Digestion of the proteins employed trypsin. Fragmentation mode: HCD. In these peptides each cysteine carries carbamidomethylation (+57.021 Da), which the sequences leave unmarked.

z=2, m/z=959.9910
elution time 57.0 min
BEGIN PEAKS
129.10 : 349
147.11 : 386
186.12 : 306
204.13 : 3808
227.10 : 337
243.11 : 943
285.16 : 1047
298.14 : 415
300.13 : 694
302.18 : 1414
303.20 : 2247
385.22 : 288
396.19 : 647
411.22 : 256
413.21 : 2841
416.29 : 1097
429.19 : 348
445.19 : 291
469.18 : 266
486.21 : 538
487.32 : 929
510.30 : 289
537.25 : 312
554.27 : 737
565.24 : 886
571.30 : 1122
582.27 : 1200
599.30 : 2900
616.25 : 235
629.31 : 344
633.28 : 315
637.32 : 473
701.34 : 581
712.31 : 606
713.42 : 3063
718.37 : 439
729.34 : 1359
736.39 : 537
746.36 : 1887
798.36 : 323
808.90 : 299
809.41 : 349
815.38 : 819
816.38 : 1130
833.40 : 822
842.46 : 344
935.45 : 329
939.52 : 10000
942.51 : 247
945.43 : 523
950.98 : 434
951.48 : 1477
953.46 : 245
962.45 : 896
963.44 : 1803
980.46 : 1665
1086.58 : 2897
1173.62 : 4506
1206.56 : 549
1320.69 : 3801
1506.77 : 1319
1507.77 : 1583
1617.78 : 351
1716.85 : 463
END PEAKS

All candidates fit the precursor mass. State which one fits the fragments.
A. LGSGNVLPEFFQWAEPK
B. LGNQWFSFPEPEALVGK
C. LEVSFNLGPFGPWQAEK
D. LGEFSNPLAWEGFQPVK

Selected: B, LGNQWFSFPEPEALVGK. b and y ions that find a matching peak: 1 for A, 19 for B, 1 for C and 1 for D.

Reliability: 99%
Labelled peaks: 129.10 y_1-H2O; 147.11 y_1; 186.12 y_2-H2O; 204.13 y_2; 227.10 PE internal; 243.11 NQ internal; 285.16 b_3; 298.14 PEA internal; 300.13 GNQ internal; 303.20 y_3; 385.22 a_4; 396.19 b_4-NH3; 411.22 PEAL internal; 413.21 b_4; 416.29 y_4; 429.19 NQW internal; 486.21 GNQW internal; 487.32 y_5; 510.30 PEALV internal; 571.30 a_5; 582.27 b_5-NH3; 599.30 b_5; 637.32 PEPEAL internal; 713.42 y_7; 718.37 a_6; 729.34 b_6-NH3; 746.36 b_6; 808.90 y_14-H2O^2+; 809.41 y_14-NH3^2+; 815.38 b_7-H2O; 816.38 b_7-NH3; 833.40 b_7; 842.46 y_8; 939.52 y_9; 950.98 parent-H2O^2+; 951.48 parent-NH3^2+; 962.45 b_8-H2O; 963.44 b_8-NH3; 980.46 b_8; 1086.58 y_10; 1173.62 y_11; 1206.56 b_10; 1320.69 y_12; 1506.77 y_13; 1507.77 y_13 iso1; 1617.78 y_14-NH3